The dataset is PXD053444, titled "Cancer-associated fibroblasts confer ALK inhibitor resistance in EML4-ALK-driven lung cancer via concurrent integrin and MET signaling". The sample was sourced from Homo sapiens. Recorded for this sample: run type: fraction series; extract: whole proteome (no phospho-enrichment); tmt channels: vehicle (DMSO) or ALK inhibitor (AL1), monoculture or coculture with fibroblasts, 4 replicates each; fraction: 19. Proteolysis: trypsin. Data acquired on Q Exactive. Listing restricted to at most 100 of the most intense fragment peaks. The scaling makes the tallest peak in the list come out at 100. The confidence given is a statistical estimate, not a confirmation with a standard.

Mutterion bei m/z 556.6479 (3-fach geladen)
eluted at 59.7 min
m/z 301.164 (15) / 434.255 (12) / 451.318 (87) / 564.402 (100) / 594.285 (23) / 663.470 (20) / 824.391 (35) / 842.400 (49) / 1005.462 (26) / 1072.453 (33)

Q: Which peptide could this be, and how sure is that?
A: (tmtpro)-EC(cam)FTYVLK(tmtpro) [99%]

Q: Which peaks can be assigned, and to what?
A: 434.255 is b(1), 451.318 is y(1), 564.402 is y(2), 594.285 is b(2), 663.470 is y(3), 824.391 is b(4)-H2O, 842.400 is b(4), 1005.462 is b(5)